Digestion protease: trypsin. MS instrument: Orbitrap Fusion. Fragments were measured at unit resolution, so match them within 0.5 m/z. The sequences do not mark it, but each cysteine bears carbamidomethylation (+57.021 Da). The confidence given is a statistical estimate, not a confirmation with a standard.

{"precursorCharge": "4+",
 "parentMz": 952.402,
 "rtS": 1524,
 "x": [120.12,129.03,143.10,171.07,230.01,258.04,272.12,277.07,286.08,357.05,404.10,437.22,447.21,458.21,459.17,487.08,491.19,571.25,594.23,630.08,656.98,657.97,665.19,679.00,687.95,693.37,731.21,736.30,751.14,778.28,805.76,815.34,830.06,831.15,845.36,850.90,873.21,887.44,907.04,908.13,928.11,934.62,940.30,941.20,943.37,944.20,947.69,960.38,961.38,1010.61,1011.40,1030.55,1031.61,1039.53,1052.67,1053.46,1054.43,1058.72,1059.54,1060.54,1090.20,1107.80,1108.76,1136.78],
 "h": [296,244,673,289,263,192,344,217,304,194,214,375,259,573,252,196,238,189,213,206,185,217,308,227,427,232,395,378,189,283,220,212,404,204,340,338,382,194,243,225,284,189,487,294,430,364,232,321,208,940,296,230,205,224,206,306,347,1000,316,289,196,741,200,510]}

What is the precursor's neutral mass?
Multiplying (m/z − 1.00728) by 4 gives a neutral mass of 3805.579 Da.

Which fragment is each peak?
447.21 -> y4, 594.23 -> y5 +F, 665.19 -> y6 +A, 736.30 -> y7 +A, 873.21 -> y8 +H, 437.22 -> y8^2, 960.38 -> y9 +S, 693.37 -> y12^2 +DFY, 1090.20 -> y19^2, 1010.61 -> y27^3, 1039.53 -> y28^3 +S, 1058.72 -> y29^3 +G, 1136.78 -> y31^3 +SF, 171.07 -> b2 +GI, 286.08 -> b3 +D, 487.08 -> b5 +NS, 778.28 -> b8 +FGS, 943.37 -> y9-17, 143.10 -> a2, 258.04 -> a3, 815.34 -> y14^2 or b16^2, 1054.43 -> y18^2 or b20^2, 120.12 -> immonium F, 961.38 -> y9 iso1

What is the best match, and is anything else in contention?
GIDNSFGSPDVHNNSSAYEDAEDDFYSHAAFSANR (0.99)

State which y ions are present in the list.
y4, y5, y6, y7, y8, y9, y12, y19, y27, y28, y29 and y31.

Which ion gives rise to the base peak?
The m/z 1058.72 peak is y29^3, meaning the last 29 residues (GSPDVHNNSSAYEDAEDDFYSHAAFSANR), charge 3+.